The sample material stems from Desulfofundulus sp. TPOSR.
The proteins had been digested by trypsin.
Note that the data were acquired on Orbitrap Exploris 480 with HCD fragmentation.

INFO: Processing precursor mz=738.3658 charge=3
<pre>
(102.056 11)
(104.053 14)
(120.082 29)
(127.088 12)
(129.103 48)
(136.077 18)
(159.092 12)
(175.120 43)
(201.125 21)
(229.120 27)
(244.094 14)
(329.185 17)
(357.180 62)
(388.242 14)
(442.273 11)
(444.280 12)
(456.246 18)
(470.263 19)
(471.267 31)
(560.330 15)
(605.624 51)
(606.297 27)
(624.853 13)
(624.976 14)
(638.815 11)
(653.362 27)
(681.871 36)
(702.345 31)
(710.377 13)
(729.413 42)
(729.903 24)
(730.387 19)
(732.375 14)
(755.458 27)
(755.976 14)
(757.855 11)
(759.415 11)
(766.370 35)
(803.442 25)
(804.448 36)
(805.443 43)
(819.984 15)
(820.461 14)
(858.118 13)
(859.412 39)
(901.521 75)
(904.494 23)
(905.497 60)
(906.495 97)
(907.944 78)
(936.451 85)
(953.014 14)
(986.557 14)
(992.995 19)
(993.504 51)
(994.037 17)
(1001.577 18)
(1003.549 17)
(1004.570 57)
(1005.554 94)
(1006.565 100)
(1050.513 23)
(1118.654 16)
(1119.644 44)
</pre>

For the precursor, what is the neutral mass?
It is 2212.076 Da, since (m/z − 1.00728) × 3 gives that value.

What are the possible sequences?
LDLGPWQQVYYAEFDGRR
Estimated confidence: confident, 99%

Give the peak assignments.
y1 = 175.120; y3 = 388.242; y11^2 = 702.345; y12^2 = 766.370; y13^2 = 859.412; y14^2 = 907.944; y15^2 = 936.451; y16^2 = 992.995; y17^2 = 1050.513; b2 = 229.120; y12-NH3^2 = 757.855; a2 = 201.125; imm(E) = 102.056; imm(F) = 120.082; imm(Y) = 136.077; imm(W) = 159.092

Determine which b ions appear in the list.
b2.

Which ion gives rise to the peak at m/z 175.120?
Peak at m/z 175.120, assigned y1: the last residue (R), charge 1+.

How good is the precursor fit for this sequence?
Theoretical m/z 738.3640; mass error +2.4 ppm.

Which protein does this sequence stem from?
Secondary thiamine-phosphate synthase enzyme (SAMN02745219_00240, A0A1M6AQN3, Desulfofundulus thermosubterraneus), residues 109 to 126.